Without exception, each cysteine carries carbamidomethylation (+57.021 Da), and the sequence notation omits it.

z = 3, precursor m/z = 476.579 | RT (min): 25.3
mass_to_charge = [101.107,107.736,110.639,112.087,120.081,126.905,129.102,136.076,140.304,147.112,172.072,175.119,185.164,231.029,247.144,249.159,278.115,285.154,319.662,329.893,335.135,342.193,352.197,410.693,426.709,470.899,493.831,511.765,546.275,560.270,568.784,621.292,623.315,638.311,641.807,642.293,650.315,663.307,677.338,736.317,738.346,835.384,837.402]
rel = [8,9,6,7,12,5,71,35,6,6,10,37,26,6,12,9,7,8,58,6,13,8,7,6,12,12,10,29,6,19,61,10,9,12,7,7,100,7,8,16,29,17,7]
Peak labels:
y1 +R 175.119
y4 +CFR 638.311
y4 2+ 319.662
y6 2+ +VD 426.709
y8 2+ +GI 511.765
y9 2+ +N 568.784
y10 2+ +Y 650.315
y4-NH3 621.292
y5-NH3 736.317
y6-NH3 835.384
y9-NH3 2+ 560.270
y10-NH3 2+ 641.807
a1 101.107
precursor-NH3 3+ 470.899
int NG 172.072
int YN 278.115
int NGI 285.154
int YNG 335.135
immonium R-NH3 112.087
immonium F 120.081
immonium Y 136.076
Likeliest peptide: KYNGIVDCFRR (0.99)
Mods: only the fixed ones
Calculated mass: 1426.7140 Da
Share of listed intensity explained: 65%
Protein: ADP/ATP translocase (ASPBRDRAFT_44794, A0A1L9UFY7)
Residues: 10-20
Species: Aspergillus brasiliensis
Order not fixed by the main ion series: G4-I5, V6-D7, C8-R10

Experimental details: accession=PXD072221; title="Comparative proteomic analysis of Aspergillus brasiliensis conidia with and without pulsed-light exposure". Source organism: Aspergillus brasiliensis CBS 101740. Experimental condition: strain: CBS 101740; material: conidia; treatment: pulsed light; dose: 1.24 J/cm2. Digest: trypsin. Instrument of acquisition: Q Exactive HF.